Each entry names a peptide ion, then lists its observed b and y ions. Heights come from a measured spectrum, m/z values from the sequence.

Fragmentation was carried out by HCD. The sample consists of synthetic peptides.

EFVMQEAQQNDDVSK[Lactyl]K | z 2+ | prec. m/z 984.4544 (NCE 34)
147.113 (33) (y1)
277.118 (100) (b2)
347.229 (23) (y2)
376.187 (29) (b3)
434.261 (41) (y3)
533.329 (38) (y4)
648.356 (17) (y5)
877.426 (35) (y7)
1005.485 (20) (y8)
1204.580 (32) (y10)
1333.623 (20) (y11)
1592.722 (21) (y13)

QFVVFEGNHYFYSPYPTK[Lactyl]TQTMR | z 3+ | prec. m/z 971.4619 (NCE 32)
175.119 (19) (y1)
276.134 (44) (b2)
306.159 (2) (y2)
375.203 (31) (b3)
407.207 (4) (y3)
469.242 (3) (y7(2+))
474.271 (5) (b4)
517.769 (51) (y8(2+))
535.266 (8) (y4)
599.300 (16) (y9(2+))
621.340 (1) (b5)
636.313 (26) (y5)
647.827 (12) (y10(2+))
691.343 (2) (y11(2+))
750.382 (1) (b6)
766.354 (3) (b12(2+))
807.404 (1) (b7)
809.870 (4) (b13(2+))
921.446 (4) (b8)
937.477 (21) (y7)
996.470 (3) (y15(2+))
1034.530 (100) (y8)
1053.491 (1) (y16(2+))
1058.505 (2) (b9)
1082.002 (7) (y17(2+))
1139.036 (2) (b18(2+))
1197.593 (36) (y9)
1220.057 (3) (y19(2+))
1221.569 (2) (b10)
1269.592 (3) (y20(2+))
1294.646 (42) (y10)
1319.126 (5) (y21(2+))
1368.637 (2) (b11)
1381.678 (25) (y11)
1544.741 (7) (y12)
1691.810 (7) (y13)
1854.873 (6) (y14)
1878.849 (1) (b15)

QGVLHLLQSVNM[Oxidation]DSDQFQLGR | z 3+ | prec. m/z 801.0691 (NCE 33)
175.119 (100) (y1)
186.087 (58) (b2)
232.140 (48) (y2)
285.156 (14) (b3)
345.224 (21) (y3)
473.283 (24) (y4)
748.410 (32) (y6)
863.437 (19) (y7)
950.469 (41) (y8)
1065.496 (55) (y9)
1326.574 (27) (y11)

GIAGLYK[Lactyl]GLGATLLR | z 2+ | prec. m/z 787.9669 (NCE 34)
171.113 (19) (b2)
175.119 (20) (y1)
242.150 (16) (b3)
288.203 (5) (y2)
299.171 (24) (b4)
401.287 (4) (y3)
412.255 (5) (b5)
473.274 (2) (b9(2+))
500.811 (3) (y9(2+))
502.335 (7) (y4)
573.372 (7) (y5)
575.319 (2) (b6)
582.343 (2) (y10(2+))
630.393 (33) (y6)
743.477 (14) (y7)
775.435 (2) (b7)
800.499 (100) (y8)
832.456 (1) (b8)
1000.615 (59) (y9)
1163.678 (67) (y10)
1276.762 (9) (y11)
1333.784 (16) (y12)
1404.821 (11) (y13)